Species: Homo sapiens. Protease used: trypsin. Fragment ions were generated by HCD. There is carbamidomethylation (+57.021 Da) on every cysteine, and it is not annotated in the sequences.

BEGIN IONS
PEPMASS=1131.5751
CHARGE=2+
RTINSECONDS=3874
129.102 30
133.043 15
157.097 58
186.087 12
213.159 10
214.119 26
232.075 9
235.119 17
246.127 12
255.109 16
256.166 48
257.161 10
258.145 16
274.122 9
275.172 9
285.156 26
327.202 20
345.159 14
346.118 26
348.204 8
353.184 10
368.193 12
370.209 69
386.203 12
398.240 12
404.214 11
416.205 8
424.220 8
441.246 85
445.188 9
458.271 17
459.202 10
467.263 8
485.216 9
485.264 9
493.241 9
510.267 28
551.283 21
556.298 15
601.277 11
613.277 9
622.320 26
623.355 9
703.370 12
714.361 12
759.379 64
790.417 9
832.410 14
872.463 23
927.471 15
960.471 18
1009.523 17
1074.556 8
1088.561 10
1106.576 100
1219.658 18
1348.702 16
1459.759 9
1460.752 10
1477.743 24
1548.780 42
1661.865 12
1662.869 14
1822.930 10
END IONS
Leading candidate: [+43.0058]-LVNACLAEELPHIHAFEQK, probability 99%
Chemical formula: C100H156N28O30S
Monoisotopic mass: 2261.1263 Da
Share of listed intensity explained: 80%
Bond coverage: 17 of 18
Source protein: BolA-like protein 2 (BOLA2, Q9H3K6)
Location: 55-73
Neutral mass: 2261.136 Da
Stretches of unproven order: Q18-K19
Peak annotations: 129.10 is a1, 133.04 is C(cam) immonium, 157.10 is b1, 186.09 is int NA, 214.12 is int VN, 232.08 is int AC, 235.12 is int PH, 246.13 is int CL-CO, 256.17 is b2, 257.16 is y2-H2O, 258.15 is y2-NH3, 274.12 is int CL, 275.17 is y2, 285.16 is int VNA, 345.16 is int ACL, 346.12 is int NAC, 348.20 is int LPH, 353.18 is b3-NH3, 370.21 is b3, 386.20 is y3-H2O, 404.21 is y3, 424.22 is b4-NH3, 441.25 is b4, 445.19 is int VNAC, 459.20 is int NACL, 485.22 is int HAFE, 485.26 is int PHIH, 551.28 is y4, 556.30 is int PHIHA, 601.28 is b5, 622.32 is y5, 703.37 is int PHIHAF, 714.36 is b6, 759.38 is y6, 872.46 is y7, 1009.52 is y8, 1088.56 is y9-H2O, 1106.58 is y9, 1219.66 is y10, 1348.70 is y11, 1477.74 is y12, 1548.78 is y13, 1661.87 is y14, 1662.87 is y14 iso1